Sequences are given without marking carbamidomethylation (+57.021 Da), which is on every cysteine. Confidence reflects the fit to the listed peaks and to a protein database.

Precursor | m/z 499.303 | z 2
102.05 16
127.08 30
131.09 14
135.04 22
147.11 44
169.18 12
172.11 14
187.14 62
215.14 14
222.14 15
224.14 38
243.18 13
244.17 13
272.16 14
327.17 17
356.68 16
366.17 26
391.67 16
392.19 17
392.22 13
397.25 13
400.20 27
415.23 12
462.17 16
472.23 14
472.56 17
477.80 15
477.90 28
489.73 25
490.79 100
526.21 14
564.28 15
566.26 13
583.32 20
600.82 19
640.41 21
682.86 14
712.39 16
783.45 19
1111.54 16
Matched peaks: no assignments
Peptide candidates: no reliable match

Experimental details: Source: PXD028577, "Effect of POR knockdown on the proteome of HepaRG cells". The biological source of the sample is Homo sapiens. Proteomic effects of CRISPR/Cas9-mediated POR knockdown in the human hepatic cell line HepaRG were studied. Two independent POR knockdown lines were compared with a vector control line using label-free LC-MS/MS, with three biological replicates each. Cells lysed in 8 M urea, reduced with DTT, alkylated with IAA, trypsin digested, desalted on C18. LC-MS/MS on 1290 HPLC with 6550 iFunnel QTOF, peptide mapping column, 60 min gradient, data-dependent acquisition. Experimental condition: strain: HepaRG; material: differentiated HepaRG cells; genotype: vector control. The peptides result from digestion with trypsin. Note that the instrument was 6550 iFunnel Q-TOF LC/MS.